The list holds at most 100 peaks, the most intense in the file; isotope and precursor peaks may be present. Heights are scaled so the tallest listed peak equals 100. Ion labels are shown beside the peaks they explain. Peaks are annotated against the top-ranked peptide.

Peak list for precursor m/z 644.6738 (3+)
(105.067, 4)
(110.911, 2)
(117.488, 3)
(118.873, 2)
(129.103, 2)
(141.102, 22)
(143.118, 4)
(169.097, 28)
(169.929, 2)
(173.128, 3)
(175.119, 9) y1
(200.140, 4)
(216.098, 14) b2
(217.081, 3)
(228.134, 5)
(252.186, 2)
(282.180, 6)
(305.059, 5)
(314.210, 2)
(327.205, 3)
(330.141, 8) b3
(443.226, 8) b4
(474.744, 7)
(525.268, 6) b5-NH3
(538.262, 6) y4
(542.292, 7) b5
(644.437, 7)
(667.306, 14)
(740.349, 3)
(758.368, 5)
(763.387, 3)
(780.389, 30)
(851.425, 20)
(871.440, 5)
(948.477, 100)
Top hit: SQNIVTELLPALDSFER (confidence 0.90)
Mods: none
Formula: C85H138N22O29
Theoretical neutral mass: 1931.0000 Da
Precursor error: -0.2 ppm
Share of listed intensity explained: 16%
Backbone bonds with an ion: 6 of 16
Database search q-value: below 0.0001
Neutral mass: 1931.000 Da
Residues whose order the peaks leave open: S1-Q2, T6-D13, S14-E16

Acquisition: This one is from Bacillus subtilis subsp. subtilis str. 168. Recorded for this sample: strain: 168. The peptides come from proteins digested with trypsin. Instrument: Q Exactive.